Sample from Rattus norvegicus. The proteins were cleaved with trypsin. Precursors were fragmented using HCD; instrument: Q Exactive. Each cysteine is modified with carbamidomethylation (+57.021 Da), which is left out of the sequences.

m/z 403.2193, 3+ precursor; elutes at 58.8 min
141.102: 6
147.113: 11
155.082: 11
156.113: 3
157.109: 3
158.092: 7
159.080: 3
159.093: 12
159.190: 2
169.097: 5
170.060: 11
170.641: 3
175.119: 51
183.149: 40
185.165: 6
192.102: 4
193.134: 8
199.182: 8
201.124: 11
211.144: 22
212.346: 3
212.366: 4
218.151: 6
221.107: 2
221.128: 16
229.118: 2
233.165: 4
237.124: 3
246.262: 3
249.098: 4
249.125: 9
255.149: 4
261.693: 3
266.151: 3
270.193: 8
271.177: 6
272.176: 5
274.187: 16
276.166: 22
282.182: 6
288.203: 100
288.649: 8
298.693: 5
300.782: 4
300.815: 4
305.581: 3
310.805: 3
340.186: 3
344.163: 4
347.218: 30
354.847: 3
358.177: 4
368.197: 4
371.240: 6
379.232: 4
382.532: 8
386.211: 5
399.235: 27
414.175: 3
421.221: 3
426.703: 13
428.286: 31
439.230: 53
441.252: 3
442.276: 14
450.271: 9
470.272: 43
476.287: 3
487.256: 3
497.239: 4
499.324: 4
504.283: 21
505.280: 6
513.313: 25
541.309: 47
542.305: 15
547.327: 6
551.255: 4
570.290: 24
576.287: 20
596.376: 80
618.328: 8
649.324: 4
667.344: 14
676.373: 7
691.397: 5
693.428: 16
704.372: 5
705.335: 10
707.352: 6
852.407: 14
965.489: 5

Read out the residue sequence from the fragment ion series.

At charge 3+, a precursor m/z of 403.2193 gives a neutral mass of 1206.636 Da.

Start at 19.018 (water plus a proton) and follow the y series from the C-terminus:
y1 175.119: +156.101 = R
y2 288.203: +113.084 = L/I
y ion 667.344: +379.141 = residues not identified by this step
MH+ exceeds the last y ion by 540.30, corresponding to residues not identified by this step

b series, reading in from the N-terminus, initial value a proton (1.007):
b2 270.193: +269.186 = a gap (could be L/I + R, in either order)
b3 399.235: +129.042 = E
b4 470.272: +71.037 = A
b5 541.309: +71.037 = A
b6 704.372: +163.063 = Y

Joining the ladders at b 704.372 and y 288.203: 216.08 = a gap (could be D + T, or E + S, in either order)

These singly charged ions give only part of the sequence: [gap 269.186]EAAY[gap 216.08]LR. L stands for leucine or isoleucine, which have the same mass.

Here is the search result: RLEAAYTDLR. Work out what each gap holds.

Gap 269.186 -> RL (269.185)
Gap 216.08 -> TD (216.075)
Its calculated mass is 1206.636 Da, and the precursor gives 1206.636.

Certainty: 99%
Ions assigned: 157.109 is y1-H2O | 158.092 is y1-NH3 | 175.119 is y1 | 270.193 is b2 | 271.177 is y2-NH3 | 288.203 is y2 | 371.240 is a3 | 399.235 is b3 | 442.276 is a4 | 470.272 is b4 | 487.256 is y4-NH3 | 513.313 is a5 | 541.309 is b5 | 667.344 is y5 | 676.373 is a6 | 704.372 is b6
Another precursor seems to contribute: M[Oxidation]PLFEHYTR, charge 3, m/z 403.86; its peaks: 276.166 is y2 | 358.177 is b3 | 439.230 is y3 | 576.287 is y4 | 705.335 is y5 | 965.489 is y7